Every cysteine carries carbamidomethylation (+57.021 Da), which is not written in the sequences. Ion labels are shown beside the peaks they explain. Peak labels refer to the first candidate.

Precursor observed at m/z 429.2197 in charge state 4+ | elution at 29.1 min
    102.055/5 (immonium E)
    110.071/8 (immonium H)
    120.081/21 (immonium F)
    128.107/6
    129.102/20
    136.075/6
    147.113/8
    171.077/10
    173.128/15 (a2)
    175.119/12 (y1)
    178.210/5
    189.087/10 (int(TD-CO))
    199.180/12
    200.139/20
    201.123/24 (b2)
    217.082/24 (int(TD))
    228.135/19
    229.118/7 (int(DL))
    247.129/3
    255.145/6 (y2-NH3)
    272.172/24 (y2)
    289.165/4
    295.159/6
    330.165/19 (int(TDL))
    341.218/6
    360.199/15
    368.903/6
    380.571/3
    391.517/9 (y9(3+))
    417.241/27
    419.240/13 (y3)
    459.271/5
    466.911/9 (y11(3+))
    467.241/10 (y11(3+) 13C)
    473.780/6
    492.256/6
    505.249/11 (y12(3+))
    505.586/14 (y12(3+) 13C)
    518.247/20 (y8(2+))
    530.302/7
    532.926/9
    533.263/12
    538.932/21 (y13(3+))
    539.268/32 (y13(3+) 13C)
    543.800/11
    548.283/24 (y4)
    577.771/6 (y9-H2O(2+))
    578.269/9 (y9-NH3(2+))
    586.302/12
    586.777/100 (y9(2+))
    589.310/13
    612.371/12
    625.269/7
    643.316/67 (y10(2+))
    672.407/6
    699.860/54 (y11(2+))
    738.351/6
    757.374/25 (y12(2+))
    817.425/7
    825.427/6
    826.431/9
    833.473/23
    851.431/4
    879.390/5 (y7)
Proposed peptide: VTDLIHRESDEFPR
Match confidence: secure
Modified residues: none; Elemental formula: C74H116N22O25; Monoisotopic mass: 1712.8482 Da; Error: +0.9 ppm; Matched intensity: 64%; Bond coverage: 11 of 13; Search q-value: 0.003

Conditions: Synthetic tryptic peptides representing human proteins were made in pools of about 1,000 peptides and measured by LC-MS/MS. Runs differ by peptide pool and by fragmentation method (HCD, CID, ETD, EThCD), to build a spectral library for deep-learning spectrum prediction. Sample conditions: run type: standard; material: synthetic tryptic peptide pool. How were the spectra acquired? On Orbitrap Fusion ETD, using HCD. Origin: chemical peptide synthesis.